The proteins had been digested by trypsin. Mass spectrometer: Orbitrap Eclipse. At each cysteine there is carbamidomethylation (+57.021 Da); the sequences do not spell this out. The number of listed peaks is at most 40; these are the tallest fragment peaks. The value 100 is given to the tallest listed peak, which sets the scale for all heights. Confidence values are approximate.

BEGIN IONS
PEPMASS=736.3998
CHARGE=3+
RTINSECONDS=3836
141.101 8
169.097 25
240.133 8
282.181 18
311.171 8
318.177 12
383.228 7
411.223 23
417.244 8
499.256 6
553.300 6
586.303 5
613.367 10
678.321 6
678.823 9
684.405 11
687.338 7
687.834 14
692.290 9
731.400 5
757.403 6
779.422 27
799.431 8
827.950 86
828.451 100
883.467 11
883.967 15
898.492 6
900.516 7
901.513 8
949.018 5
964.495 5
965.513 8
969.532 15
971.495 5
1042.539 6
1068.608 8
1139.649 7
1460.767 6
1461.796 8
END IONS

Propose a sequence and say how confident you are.
1. AAPALEPPPSHAVAVDAPVVGGGK - very strong

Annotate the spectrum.
int(AP-CO) = 141.101 | int(AP) = 169.097 | b3 = 240.133 | int(PAL) = 282.181 | b4 = 311.171 | y4 = 318.177 | int(PALE) = 411.223 | y5 = 417.244 | b6 = 553.300 | y7 = 613.367 | y8 = 684.405 | y17++ = 779.422 | y9 = 799.431 | y18++ = 827.950 | y18++ isotope = 828.451 | y19-H2O++ = 883.467 | y19-NH3++ = 883.967 | y10 = 898.492 | y20++ = 949.018 | y11 = 969.532 | y12 = 1068.608 | y13 = 1139.649 | y16 = 1460.767

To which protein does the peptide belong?
Uncharacterized protein (TGME49_263810, S8GDA9), residues 151 to 174.

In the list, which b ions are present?
b3, b4 and b6.